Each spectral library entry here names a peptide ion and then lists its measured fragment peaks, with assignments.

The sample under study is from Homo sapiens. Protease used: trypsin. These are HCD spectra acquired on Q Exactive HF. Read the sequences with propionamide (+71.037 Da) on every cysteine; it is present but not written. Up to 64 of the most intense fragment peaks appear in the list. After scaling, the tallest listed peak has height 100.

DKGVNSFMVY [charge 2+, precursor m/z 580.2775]
* 84.045 (14.3)
* 84.081 (25.0) imm(K-NH3)
* 86.097 (100.0)
* 87.056 (9.0) imm(N)
* 88.040 (5.6) a1+
* 101.071 (9.1)
* 102.055 (11.2)
* 104.053 (35.4) imm(M)
* 110.071 (19.3)
* 120.081 (64.1) imm(F)
* 123.044 (4.9)
* 129.102 (27.2)
* 130.086 (9.9)
* 136.075 (75.9) imm(Y)
* 143.118 (16.9)
* 147.112 (14.4)
* 157.133 (14.6)
* 159.091 (5.0)
* 165.054 (46.7)
* 169.133 (4.9)
* 171.112 (16.6)
* 173.129 (5.7)
* 175.119 (30.6)
* 182.081 (73.9) y1+
* 185.128 (12.8)
* 185.165 (19.3)
* 199.107 (6.3)
* 201.123 (6.7)
* 203.120 (7.0)
* 211.144 (5.2)
* 213.159 (19.8)
* 226.118 (5.1) b2-H2O+
* 231.115 (6.4)
* 249.160 (8.3)
* 281.149 (20.1) y2+
* 301.150 (5.4) b3+
* 335.146 (5.7)
* 349.150 (5.8) internal NSF
* 353.155 (5.2)
* 400.217 (5.9) b4+
* 438.243 (4.9)
* 448.229 (7.9)
* 466.240 (27.9)
* 482.226 (6.8)
* 516.291 (24.3)
* 565.271 (7.0)
* 601.292 (10.3) b6+
* 615.357 (5.6)
* 634.321 (7.0)
* 662.333 (10.8)
* 676.375 (13.1)
* 694.309 (5.6)
* 748.359 (16.2) b7+
* 765.355 (9.9)
* 784.374 (6.8)
* 812.428 (5.9)
* 819.391 (5.1)
* 819.902 (7.4)
* 848.429 (7.9)
* 862.375 (4.9) b8-NH3+
* 866.391 (9.2)
* 879.397 (13.8) b8+
* 947.502 (7.5)
* 963.446 (15.4)
Certainty: 0.99

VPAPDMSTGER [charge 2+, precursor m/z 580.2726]
* 84.045 (24.4) imm(E-H2O)
* 84.081 (49.1)
* 86.097 (75.2)
* 101.071 (7.9)
* 102.055 (18.2) imm(E)
* 110.071 (17.5)
* 112.087 (8.3) imm(R-NH3)
* 120.081 (8.9)
* 126.055 (4.4)
* 129.102 (62.6)
* 130.066 (6.5)
* 130.086 (18.4)
* 136.076 (100.0)
* 138.054 (5.3)
* 141.102 (42.6)
* 143.118 (15.8)
* 147.113 (28.0)
* 154.972 (4.8)
* 155.081 (6.3)
* 169.097 (46.3)
* 169.133 (26.0) a2+
* 171.113 (6.3)
* 173.092 (22.1)
* 173.128 (6.2)
* 175.119 (43.3) y1+
* 183.075 (5.8)
* 183.150 (16.0)
* 185.165 (17.6)
* 197.128 (40.6) b2+
* 201.086 (19.2)
* 201.122 (4.6)
* 213.088 (14.8)
* 215.139 (8.7)
* 225.099 (34.0)
* 235.143 (57.2)
* 240.134 (6.9)
* 243.133 (15.3)
* 258.142 (8.6)
* 263.139 (6.7)
* 268.164 (6.3) b3+
* 276.159 (4.8)
* 336.154 (4.9)
* 338.140 (5.5)
* 338.182 (17.9)
* 345.224 (5.1)
* 446.694 (65.6) y8++
* 467.224 (23.4)
* 479.750 (8.4)
* 516.809 (5.7)
* 530.741 (9.6) y10++
* 547.199 (8.4)
* 549.261 (8.7) y5+
* 680.301 (25.9) y6+
* 703.347 (5.0)
* 738.361 (14.2)
* 738.861 (25.9)
* 748.355 (15.7)
* 788.393 (5.6)
* 795.321 (12.7) y7+
* 804.591 (4.8)
* 892.382 (69.0) y8+
* 893.372 (23.0)
* 934.415 (4.6)
* 963.408 (21.1) y9+
Certainty: 0.99

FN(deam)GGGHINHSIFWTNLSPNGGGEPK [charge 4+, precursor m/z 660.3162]
* 201.122 (11.6) internal SI
* 212.102 (13.9) internal PN
* 216.097 (12.3) internal TN
* 226.154 (11.6) y2-H2O+
* 244.165 (63.8) y2+
* 334.155 (11.2) internal FW
* 366.141 (7.8)
* 378.187 (36.4) y8++
* 378.681 (43.3)
* 487.255 (10.7) y5+
* 495.182 (13.4)
* 502.721 (15.7) b10-H2O++
* 503.215 (7.8) b10-NH3++
* 511.724 (21.6) b10++
* 512.212 (29.6) internal PNGGGE
* 513.197 (20.3)
* 544.272 (32.8) y6+
* 554.272 (9.3)
* 559.264 (15.7) b11-H2O++
* 568.267 (20.0) b11++
* 571.228 (8.3) b6+
* 604.304 (7.9)
* 627.805 (10.0)
* 641.291 (10.7) y7-NH3+
* 641.800 (28.1) b12++
* 642.300 (28.8) b12++ isotope
* 658.315 (24.5) y7+
* 684.311 (8.6) b7+
* 702.825 (7.6)
* 703.326 (8.8)
* 711.826 (21.8)
* 720.837 (13.3)
* 734.844 (14.8) b13++
* 735.342 (15.6) b13++ isotope
* 738.343 (13.9) y8-NH3+
* 755.365 (100.0) y8+
* 756.357 (94.1)
* 760.357 (8.5)
* 767.861 (7.1)
* 768.853 (7.2)
* 776.357 (25.0) b14-H2O++
* 785.369 (14.9) b14++
* 785.865 (16.0) b14++ isotope
* 811.377 (7.3)
* 820.874 (7.3)
* 825.384 (9.5) y9-NH3+
* 833.378 (14.3) b15-H2O++
* 833.881 (18.7) b15-NH3++
* 842.391 (48.5) y9+
* 873.441 (7.5)
* 931.475 (10.0)
* 932.478 (26.8)
* 933.485 (27.3)
* 935.420 (10.1) b9+
* 955.479 (7.1) y10+
* 1022.439 (8.0) b10+
* 1032.553 (8.4)
* 1097.498 (7.8)
* 1117.515 (10.7) b11-H2O+
* 1133.605 (7.5)
* 1135.533 (28.5) b11+
* 1136.522 (16.6)
* 1282.600 (27.4) b12+
* 1422.638 (7.9)
Certainty: 0.95